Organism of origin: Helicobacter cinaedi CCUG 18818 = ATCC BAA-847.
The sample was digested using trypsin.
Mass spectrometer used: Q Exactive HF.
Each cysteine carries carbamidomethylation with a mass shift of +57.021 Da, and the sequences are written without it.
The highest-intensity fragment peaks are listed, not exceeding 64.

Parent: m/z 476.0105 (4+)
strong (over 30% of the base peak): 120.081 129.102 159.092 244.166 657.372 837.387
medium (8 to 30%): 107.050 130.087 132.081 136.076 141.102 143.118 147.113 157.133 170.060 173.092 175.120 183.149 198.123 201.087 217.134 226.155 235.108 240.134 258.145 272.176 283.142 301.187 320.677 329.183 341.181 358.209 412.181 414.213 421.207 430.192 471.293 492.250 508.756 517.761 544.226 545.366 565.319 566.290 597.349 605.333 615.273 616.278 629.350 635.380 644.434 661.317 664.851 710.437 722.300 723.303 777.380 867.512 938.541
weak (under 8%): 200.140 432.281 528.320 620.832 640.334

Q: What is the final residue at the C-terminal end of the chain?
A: Lysine, written K.

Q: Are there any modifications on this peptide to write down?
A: No, there is none to report.

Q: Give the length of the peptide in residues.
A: It has 16 residues.

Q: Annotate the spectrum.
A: 147.113 y1, 244.166 y2, 358.209 y3, 471.293 y4, 657.372 y5, 867.512 y7, 258.145 b2, 421.207 b3, 492.250 b4, 605.333 b5, 777.380 b7, 517.761 b9^2, 566.290 b10^2, 129.102 y1-H2O, 130.087 y1-NH3, 226.155 y2-H2O, 341.181 y3-NH3, 320.677 y5-NH3^2, 240.134 b2-H2O, 508.756 b9-H2O^2, 235.108 int. YA, 414.213 int. WIN, 430.192 int. GDKE, 136.076 imm Y, 159.092 imm W

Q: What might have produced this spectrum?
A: {"KEYAIGDKEPIWINPK": "secure"}

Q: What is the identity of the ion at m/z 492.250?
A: The signal at m/z 492.250 corresponds to b4, namely the first 4 residues (KEYA), charge 1+.

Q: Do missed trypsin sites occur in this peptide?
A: 2: after K1 and K8.

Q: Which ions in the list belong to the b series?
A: b2, b3, b4, b5, b7, b9 and b10.

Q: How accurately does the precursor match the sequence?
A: The expected m/z is 476.0096, making the error +1.8 ppm.